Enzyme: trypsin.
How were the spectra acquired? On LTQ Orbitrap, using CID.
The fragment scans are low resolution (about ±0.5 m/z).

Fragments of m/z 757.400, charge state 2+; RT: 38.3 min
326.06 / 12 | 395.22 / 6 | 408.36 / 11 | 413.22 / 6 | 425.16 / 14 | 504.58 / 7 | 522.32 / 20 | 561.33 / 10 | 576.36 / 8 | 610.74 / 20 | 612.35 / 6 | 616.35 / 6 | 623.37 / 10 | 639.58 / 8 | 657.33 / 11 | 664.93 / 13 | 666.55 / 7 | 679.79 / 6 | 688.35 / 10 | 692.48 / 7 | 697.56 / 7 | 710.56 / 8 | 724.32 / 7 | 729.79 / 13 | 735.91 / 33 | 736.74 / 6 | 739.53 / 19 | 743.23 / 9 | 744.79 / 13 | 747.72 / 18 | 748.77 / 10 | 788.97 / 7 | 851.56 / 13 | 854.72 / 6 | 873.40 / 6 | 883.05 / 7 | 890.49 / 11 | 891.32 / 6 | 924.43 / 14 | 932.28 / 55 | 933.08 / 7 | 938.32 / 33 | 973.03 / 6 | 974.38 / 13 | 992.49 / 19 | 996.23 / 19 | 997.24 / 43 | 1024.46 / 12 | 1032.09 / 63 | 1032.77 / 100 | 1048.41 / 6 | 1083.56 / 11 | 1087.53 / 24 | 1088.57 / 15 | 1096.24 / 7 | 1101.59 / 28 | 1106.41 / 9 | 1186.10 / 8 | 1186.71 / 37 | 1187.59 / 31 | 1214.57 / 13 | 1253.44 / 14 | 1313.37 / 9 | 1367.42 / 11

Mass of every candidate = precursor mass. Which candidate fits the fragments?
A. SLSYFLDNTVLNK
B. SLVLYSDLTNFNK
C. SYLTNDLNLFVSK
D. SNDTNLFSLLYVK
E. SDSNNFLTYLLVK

Answer: B

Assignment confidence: high
Assignments:
b4-H2O	395.22
y3	408.36
b4	413.22
y4	522.32
b5	576.36
y5	623.37
y11²⁺	657.33
y7	851.56
b8-H2O	873.40
y8	938.32
b9-H2O	974.38
b9	992.49
y9-H2O	1083.56
y9	1101.59
b10	1106.41
y10	1214.57
b11	1253.44
b12	1367.42